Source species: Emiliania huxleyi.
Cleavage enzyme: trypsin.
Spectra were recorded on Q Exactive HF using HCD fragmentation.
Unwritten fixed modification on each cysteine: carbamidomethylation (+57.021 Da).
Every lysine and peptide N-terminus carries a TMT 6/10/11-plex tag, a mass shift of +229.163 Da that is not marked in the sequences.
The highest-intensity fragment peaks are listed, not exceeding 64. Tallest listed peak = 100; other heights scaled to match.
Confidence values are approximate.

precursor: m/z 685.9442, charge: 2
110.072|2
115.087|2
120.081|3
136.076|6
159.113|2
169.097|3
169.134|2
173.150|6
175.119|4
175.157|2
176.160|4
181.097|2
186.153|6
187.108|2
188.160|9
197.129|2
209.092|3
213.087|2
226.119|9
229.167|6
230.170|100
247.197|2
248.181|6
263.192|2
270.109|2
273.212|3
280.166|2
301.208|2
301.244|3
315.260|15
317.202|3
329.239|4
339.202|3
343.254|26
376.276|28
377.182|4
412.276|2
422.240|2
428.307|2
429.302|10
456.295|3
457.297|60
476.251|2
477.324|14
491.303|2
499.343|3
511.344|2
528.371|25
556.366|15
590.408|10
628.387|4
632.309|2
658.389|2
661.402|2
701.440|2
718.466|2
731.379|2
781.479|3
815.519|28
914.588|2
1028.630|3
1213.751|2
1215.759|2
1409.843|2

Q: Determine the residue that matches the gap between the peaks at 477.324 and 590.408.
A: The spacing comes out at 113.084. That corresponds to leucine or isoleucine (L/I), residue mass 113.084.

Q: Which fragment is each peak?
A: y1 (376.276), y2 (477.324), y3 (590.408), y4 (718.466), y5 (815.519), y6 (914.588), y7 (1028.630), b1 (343.254), b2 (457.297), b3 (556.366), b5 (781.479), y4-NH3 (701.440), a1 (315.260), a2 (429.302), a3 (528.371), internal VP-CO (169.134), internal VP (197.129), internal PQ (226.119), internal PQL (339.202), intact tag (230.170)

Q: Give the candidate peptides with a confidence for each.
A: LNVPQLTK, probability 99%

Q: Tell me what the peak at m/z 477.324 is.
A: That peak, m/z 477.324, is y2: the last 2 residues (TK), charge 1+.

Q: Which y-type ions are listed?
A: y1, y2, y3, y4, y5, y6 and y7.

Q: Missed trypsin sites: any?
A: No.